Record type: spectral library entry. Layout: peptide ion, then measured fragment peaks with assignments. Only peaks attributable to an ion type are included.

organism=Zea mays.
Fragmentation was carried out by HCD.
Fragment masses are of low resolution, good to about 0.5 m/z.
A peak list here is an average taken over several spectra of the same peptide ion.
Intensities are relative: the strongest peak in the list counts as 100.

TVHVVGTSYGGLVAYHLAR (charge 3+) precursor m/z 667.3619
136.13	37	immonium Y
173.14	9	a2
175.11	14	y1
246.20	9	y2
248.70	16	y4++
320.26	12	b3-H2O
338.20	54	b3
359.26	16	y3
365.83	18	y6++
415.35	17	y7++
437.29	25	b4
438.32	9	b4 iso1
496.37	36	y4
536.38	17	b5
659.41	51	y5
660.42	14	y5 iso1
730.44	100	y6
731.45	36	y6 iso1
763.50	10	b8-H2O
782.57	15	y15++
829.53	70	y7
830.54	28	y7 iso1
999.64	17	y9
1000.59	10	y9 iso1
1056.64	40	y10
1057.68	19	y10 iso1
1058.59	38	b11
1059.55	17	b11 iso1
1171.64	12	b12
1219.70	12	y11
Estimated confidence: firm, 99%

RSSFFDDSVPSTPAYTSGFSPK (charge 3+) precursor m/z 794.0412
135.98	19	immonium Y
244.21	23	y2 or b2
268.13	32	y5++
528.03	29	y10++
569.54	23	y11-H2O++
622.44	21	y6
625.41	25	b5
670.57	25	y13++
723.46	28	y7
740.40	32	b6
855.50	56	b7
856.50	29	b7 iso1
886.56	34	y8
924.46	67	b8-H2O
942.47	71	b8
943.44	26	b8 iso1
957.61	23	y9
1013.57	85	a9
1041.54	96	b9
1042.53	42	b9 iso1
1054.59	100	y10
1055.58	54	y10 iso1
1339.73	55	y13
1340.72	32	y13 iso1
Estimated confidence: firm, 99%

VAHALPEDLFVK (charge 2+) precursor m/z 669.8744
143.08	34	a2
147.19	36	y1
171.13	20	b2
246.20	20	y2
308.21	64	b3
379.28	46	b4
393.27	24	y3
464.37	21	a5
492.35	39	b5
506.40	20	y4
585.01	79	y10++
603.40	22	y5-H2O
620.40	17	y11++
833.58	21	b8
847.59	100	y7
848.57	32	y7 iso1
960.62	40	y8
961.65	22	y8 iso1
1031.64	49	y9
Estimated confidence: firm, 99%